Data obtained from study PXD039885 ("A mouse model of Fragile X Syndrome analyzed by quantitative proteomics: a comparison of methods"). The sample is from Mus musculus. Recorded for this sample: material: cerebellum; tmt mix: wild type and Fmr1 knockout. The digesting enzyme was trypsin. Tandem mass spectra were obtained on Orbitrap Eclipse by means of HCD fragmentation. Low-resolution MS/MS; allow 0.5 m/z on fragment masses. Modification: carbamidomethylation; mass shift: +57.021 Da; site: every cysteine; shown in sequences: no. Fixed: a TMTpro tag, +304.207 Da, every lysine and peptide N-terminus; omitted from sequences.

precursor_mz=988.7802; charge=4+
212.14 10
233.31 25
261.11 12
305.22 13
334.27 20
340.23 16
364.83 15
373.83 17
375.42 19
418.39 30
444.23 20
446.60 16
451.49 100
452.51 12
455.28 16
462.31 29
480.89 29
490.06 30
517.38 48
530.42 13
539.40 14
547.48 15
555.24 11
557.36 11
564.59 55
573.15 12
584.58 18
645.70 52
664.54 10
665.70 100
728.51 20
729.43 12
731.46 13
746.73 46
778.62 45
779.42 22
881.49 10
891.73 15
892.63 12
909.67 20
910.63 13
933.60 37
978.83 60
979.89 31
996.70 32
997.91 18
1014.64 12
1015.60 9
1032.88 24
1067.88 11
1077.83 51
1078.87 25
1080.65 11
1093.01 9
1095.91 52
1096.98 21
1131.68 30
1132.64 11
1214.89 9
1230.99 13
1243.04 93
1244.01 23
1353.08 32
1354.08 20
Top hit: LVQTYSVFPNQDEM(ox)SDVVVQPYNSLLTLK (almost certain)
Mods: oxidation on M14
Elemental formula: C166[13C]14H285N37[15N]4O55S
Explained intensity: 63%
Fragment assignments: y1 +K = 451.49, y2 +L = 564.59, y3 +T = 665.70, y4 +L = 778.62, y6 +SL = 978.83, y6++ = 490.06, y7 +N = 1093.01, y9 +PY = 1353.08, b1 +L = 418.39, b2 +V = 517.38, b3 +Q = 645.70, b4 +T = 746.73, b5 +Y = 909.67, b6 +S = 996.70, b7 +V = 1095.91, b8 +F = 1243.04, b7-H2O = 1077.83, a8 = 1214.89, y5 or b5-H2O = 891.73, y1 isotope = 452.51, y4 isotope = 779.42, b5 isotope = 910.63, y6 isotope = 979.89, b7-H2O isotope = 1078.87, b7 isotope = 1096.98, b8 isotope = 1244.01, y9 isotope = 1354.08